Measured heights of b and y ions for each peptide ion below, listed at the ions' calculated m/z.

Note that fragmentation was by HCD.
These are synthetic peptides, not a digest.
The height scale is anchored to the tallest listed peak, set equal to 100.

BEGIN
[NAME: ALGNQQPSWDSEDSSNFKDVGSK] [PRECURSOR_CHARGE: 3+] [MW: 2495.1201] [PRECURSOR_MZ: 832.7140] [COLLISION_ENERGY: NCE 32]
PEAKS
- 147.113: 7 y1
- 185.128: 21 b2
- 234.145: 7 y2
- 242.150: 5 b3
- 291.166: 26 y3
- 356.193: 12 b4
- 390.235: 32 y4
- 484.251: 16 b5
- 491.254: 1 y9²⁺
- 505.262: 19 y5
- 534.770: 6 y10²⁺
- 592.283: 4 y11²⁺
- 612.310: 10 b6
- 633.357: 11 y6
- 656.804: 2 y12²⁺
- 700.320: 12 y13²⁺
- 757.834: 13 y14²⁺
- 780.425: 7 y7
- 850.874: 14 y15²⁺
- 894.390: 14 y16²⁺
- 942.916: 100 y17²⁺
- 981.500: 8 y9
- 1006.945: 3 y18²⁺
- 1053.954: 2 b19²⁺
- 1068.532: 16 y10
- 1156.507: 4 y21²⁺
- 1183.559: 12 y11
- 1312.602: 5 y12
- 1399.634: 13 y13
- 1514.661: 10 y14
- 1700.740: 2 y15
- 1787.772: 1 y16
- 1884.825: 3 y17
END

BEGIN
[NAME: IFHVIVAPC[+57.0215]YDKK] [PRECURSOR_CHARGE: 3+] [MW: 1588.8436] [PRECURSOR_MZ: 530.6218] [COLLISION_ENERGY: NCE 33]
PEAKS
- 147.113: 15 y1
- 261.160: 3 b2
- 275.208: 44 y2
- 277.153: 2 y4²⁺
- 305.689: 7 b5²⁺
- 357.168: 2 y5²⁺
- 390.235: 10 y3
- 390.742: 1 b7²⁺
- 398.219: 53 b3
- 405.694: 92 y6²⁺
- 441.213: 12 y7²⁺
- 490.747: 2 y8²⁺
- 497.287: 68 b4
- 547.289: 4 y9²⁺
- 553.298: 25 y4
- 596.823: 3 y10²⁺
- 610.371: 59 b5
- 709.440: 36 b6
- 713.329: 36 y5
- 738.887: 3 y12²⁺
- 780.477: 19 b7
- 810.381: 100 y6
- 881.419: 20 y7
- 980.487: 11 y8
- 1093.571: 10 y9
- 1192.639: 4 y10
END

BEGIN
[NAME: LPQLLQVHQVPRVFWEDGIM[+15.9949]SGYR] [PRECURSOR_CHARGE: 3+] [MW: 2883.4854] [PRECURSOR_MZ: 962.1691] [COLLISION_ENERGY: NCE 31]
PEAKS
- 175.119: 24 y1
- 211.144: 19 b2
- 339.203: 100 b3
- 452.287: 67 b4
- 482.236: 5 y4
- 565.371: 14 b5
- 693.429: 14 b6
- 792.498: 10 b7
- 799.377: 38 y7
- 816.385: 10 y13²⁺
- 864.912: 29 y14²⁺
- 914.446: 14 y15²⁺
- 978.475: 24 y16²⁺
- 1047.005: 48 y17²⁺
- 1057.615: 5 b9
- 1096.539: 24 y18²⁺
- 1156.684: 10 b10
- 1160.568: 33 y19²⁺
- 1217.110: 24 y20²⁺
- 1273.652: 19 y21²⁺
- 1274.162: 24 b22²⁺
- 1337.682: 14 y22²⁺
END

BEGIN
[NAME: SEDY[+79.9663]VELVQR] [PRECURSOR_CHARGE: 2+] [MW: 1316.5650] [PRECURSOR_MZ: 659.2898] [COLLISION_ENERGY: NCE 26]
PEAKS
- 175.119: 29 y1
- 217.082: 52 b2
- 303.178: 71 y2
- 332.109: 31 b3
- 402.246: 70 y3
- 515.330: 55 y4
- 551.252: 37 y8²⁺
- 575.138: 43 b4
- 644.373: 88 y5
- 674.207: 23 b5
- 743.441: 63 y6
- 803.250: 21 b6
- 916.334: 21 b7
- 986.471: 42 y7
- 1015.402: 5 b8
- 1101.498: 100 y8
END

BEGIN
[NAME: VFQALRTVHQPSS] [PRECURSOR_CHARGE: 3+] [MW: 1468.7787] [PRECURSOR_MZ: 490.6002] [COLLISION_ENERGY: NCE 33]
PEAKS
- 106.050: 9 y1
- 193.082: 20 y2
- 247.144: 14 b2
- 290.135: 100 y3
- 408.740: 1 b7²⁺
- 418.193: 7 y4
- 446.240: 1 b4
- 526.804: 3 b9²⁺
- 548.299: 11 y10²⁺
- 555.252: 4 y5
- 590.833: 5 b10²⁺
- 612.328: 26 y11²⁺
- 685.862: 25 y12²⁺
- 755.368: 1 y7
- 816.473: 8 b7
- 911.469: 1 y8
- 915.541: 4 b8
- 1024.553: 2 y9
- 1052.600: 2 b9
- 1095.591: 3 y10
END

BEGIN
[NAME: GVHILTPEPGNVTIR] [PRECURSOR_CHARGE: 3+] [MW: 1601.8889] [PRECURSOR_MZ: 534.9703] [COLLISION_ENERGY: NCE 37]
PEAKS
- 175.119: 13 y1
- 288.203: 4 y2
- 294.156: 51 b3
- 311.190: 1 b6²⁺
- 359.716: 9 b7²⁺
- 378.722: 36 y7²⁺
- 389.251: 21 y3
- 407.240: 33 b4
- 488.319: 12 y4
- 520.324: 17 b5
- 602.362: 23 y5
- 621.372: 32 b6
- 659.383: 55 y6
- 756.436: 100 y7
- 847.467: 4 b8
- 885.479: 3 y8
- 982.532: 1 y9
END

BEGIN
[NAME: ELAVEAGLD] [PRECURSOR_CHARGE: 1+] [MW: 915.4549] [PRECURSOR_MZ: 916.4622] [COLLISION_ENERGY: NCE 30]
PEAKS
- 243.134: 32 b2
- 247.129: 11 y2
- 304.150: 6 y3
- 314.171: 100 b3
- 375.187: 8 y4
- 413.239: 34 b4
- 504.230: 14 y5
- 542.282: 17 b5
- 613.319: 12 b6
- 670.341: 20 b7
- 783.425: 6 b8
END

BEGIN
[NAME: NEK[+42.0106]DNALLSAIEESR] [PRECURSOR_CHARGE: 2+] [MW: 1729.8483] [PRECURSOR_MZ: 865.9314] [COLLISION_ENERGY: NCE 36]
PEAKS
- 175.119: 20 y1
- 244.093: 16 b2
- 262.151: 52 y2
- 391.194: 25 y3
- 414.198: 42 b3
- 520.236: 29 y4
- 529.225: 10 b4
- 633.320: 23 y5
- 643.268: 2 b5
- 704.357: 33 y6
- 714.305: 12 b6
- 791.389: 100 y7
- 827.389: 2 b7
- 904.473: 98 y8
- 1017.557: 66 y9
- 1088.595: 31 y10
- 1202.638: 37 y11
- 1317.664: 42 y12
- 1487.770: 12 y13
END

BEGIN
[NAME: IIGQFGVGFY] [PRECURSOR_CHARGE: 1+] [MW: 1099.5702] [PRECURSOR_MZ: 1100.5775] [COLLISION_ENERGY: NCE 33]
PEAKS
- 182.081: 25 y1
- 227.175: 100 b2
- 284.197: 25 b3
- 329.150: 32 y2
- 386.171: 17 y3
- 412.255: 44 b4
- 485.239: 16 y4
- 542.261: 6 y5
- 559.324: 22 b5
- 616.345: 18 b6
- 689.329: 21 y6
- 715.414: 9 b7
- 772.435: 5 b8
- 919.504: 4 b9
END

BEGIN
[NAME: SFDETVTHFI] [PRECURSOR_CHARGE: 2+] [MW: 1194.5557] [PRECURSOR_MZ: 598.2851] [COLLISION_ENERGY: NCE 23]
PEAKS
- 132.102: 5 y1
- 235.108: 44 b2
- 279.170: 7 y2
- 350.135: 22 b3
- 416.229: 8 y3
- 479.177: 8 b4
- 481.235: 4 y8²⁺
- 517.277: 19 y4
- 532.738: 3 b9²⁺
- 554.769: 4 y9²⁺
- 580.225: 7 b5
- 616.345: 17 y5
- 717.393: 26 y6
- 846.436: 20 y7
- 917.400: 9 b8
- 961.463: 100 y8
- 1064.468: 6 b9
END

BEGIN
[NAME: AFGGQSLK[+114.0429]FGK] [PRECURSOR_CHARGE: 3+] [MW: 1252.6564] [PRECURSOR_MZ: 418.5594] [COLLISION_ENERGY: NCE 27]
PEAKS
- 147.113: 19 y1
- 204.134: 40 y2
- 219.113: 34 b2
- 351.203: 86 y3
- 461.261: 19 y7²⁺
- 489.772: 36 y8²⁺
- 518.283: 24 y9²⁺
- 548.246: 6 b6
- 591.817: 17 y10²⁺
- 593.341: 100 y4
- 706.425: 43 y5
- 793.457: 94 y6
- 921.515: 7 y7
- 1035.558: 5 y9
END

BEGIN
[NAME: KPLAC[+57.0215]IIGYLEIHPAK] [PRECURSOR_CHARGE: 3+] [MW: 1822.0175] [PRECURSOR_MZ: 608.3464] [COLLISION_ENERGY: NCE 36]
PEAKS
- 147.113: 16 y1
- 218.150: 10 y2
- 226.155: 7 b2
- 283.176: 2 y5²⁺
- 285.657: 8 b5²⁺
- 315.203: 90 y3
- 339.239: 11 b3
- 342.199: 2 b6²⁺
- 404.240: 6 y7²⁺
- 410.276: 18 b4
- 452.262: 28 y4
- 565.346: 24 y5
- 570.307: 87 b5
- 683.391: 100 b6
- 686.389: 7 b12²⁺
- 694.388: 47 y6
- 796.475: 13 b7
- 807.472: 38 y7
- 853.496: 38 b8
- 970.536: 11 y8
- 1016.560: 20 b9
- 1027.557: 44 y9
- 1129.644: 2 b10
- 1140.641: 9 y10
- 1258.686: 5 b11
END

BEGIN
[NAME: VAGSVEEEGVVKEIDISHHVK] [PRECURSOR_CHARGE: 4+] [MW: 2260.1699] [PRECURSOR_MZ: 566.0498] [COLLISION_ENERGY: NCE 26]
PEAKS
- 147.113: 4 y1
- 171.113: 45 b2
- 228.134: 5 b3
- 246.181: 1 y2
- 304.169: 2 y5²⁺
- 315.166: 5 b4
- 360.711: 8 y6²⁺
- 383.240: 2 y3
- 414.235: 1 b5
- 418.225: 1 y7²⁺
- 474.767: 3 y8²⁺
- 487.612: 2 y13³⁺
- 520.299: 4 y4
- 530.626: 1 y14³⁺
- 543.277: 1 b6
- 573.641: 3 y15³⁺
- 603.336: 5 y10²⁺
- 607.331: 7 y5
- 616.655: 16 y16³⁺
- 649.678: 29 y17³⁺
- 652.870: 7 y11²⁺
- 672.673: 10 b19³⁺
- 678.688: 15 y18³⁺
- 697.695: 100 y19³⁺
- 702.404: 1 y12²⁺
- 720.415: 4 y6
- 721.374: 60 y20³⁺
- 730.915: 25 y13²⁺
- 771.388: 2 b15²⁺
- 795.436: 21 y14²⁺
- 835.442: 9 y7
- 859.957: 40 y15²⁺
- 924.479: 57 y16²⁺
- 948.526: 3 y8
- 974.013: 13 y17²⁺
- 1017.529: 2 y18²⁺
- 1046.039: 1 y19²⁺
- 1077.569: 3 y9
END

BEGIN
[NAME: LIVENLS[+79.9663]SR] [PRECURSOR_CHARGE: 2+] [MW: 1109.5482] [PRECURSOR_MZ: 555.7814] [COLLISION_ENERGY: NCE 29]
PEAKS
- 175.119: 19 y1
- 227.175: 89 b2
- 326.244: 11 b3
- 429.149: 9 y3
- 656.276: 25 y5
- 785.319: 26 y6
- 884.387: 100 y7
- 997.471: 8 y8
END